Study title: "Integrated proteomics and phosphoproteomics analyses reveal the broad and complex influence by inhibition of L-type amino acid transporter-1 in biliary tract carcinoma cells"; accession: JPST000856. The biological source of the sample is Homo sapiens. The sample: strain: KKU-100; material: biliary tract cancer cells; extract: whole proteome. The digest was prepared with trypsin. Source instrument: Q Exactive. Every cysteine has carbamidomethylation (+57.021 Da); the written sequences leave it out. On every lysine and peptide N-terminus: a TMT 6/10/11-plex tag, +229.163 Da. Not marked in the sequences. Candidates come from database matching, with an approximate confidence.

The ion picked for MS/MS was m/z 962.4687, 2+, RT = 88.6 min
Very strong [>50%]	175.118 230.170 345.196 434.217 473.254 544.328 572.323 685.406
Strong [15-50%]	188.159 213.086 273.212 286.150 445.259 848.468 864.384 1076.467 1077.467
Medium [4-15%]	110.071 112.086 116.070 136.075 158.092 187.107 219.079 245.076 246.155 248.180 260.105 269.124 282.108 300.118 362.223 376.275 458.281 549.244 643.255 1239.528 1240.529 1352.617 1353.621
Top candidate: DQVIYPDSVEDMQR
Est. probability: 0.99
Other possibilities: none found
Formula: C79[13C]4H131N20[15N]O29S
Theoretical neutral mass: 1922.9247 Da
Precursor mass error: -1.0 ppm
Intensity explained: 86%
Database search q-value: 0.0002
Source protein: ATP-binding cassette sub-family D member 1 (ABCD1, P33897)
Protein's organism: Homo sapiens
Residues whose order the peaks leave open: P6-D7, S8-E10, M12-Q13
Ions assigned: imm(R-NH3) at 112.086 | imm(Y) at 136.075 | y1-NH3 at 158.092 | y1 at 175.118 | int SV at 187.107 | int PD at 213.086 | cleaved tag at 230.170 | int ED at 245.076 | int MQ at 260.105 | int PDS-H2O at 282.108 | y2-NH3 at 286.150 | int PDS at 300.118 | b1 at 345.196 | y3 at 434.217 | a2 at 445.259 | b2 at 473.254 | a3 at 544.328 | y4 at 549.244 | b3 at 572.323 | int PDSVED at 643.255 | b4 at 685.406 | b5 at 848.468 | y7 at 864.384 | y9 at 1076.467 | y9 iso1 at 1077.467 | y10 at 1239.528 | y11 at 1352.617 | y11 iso1 at 1353.621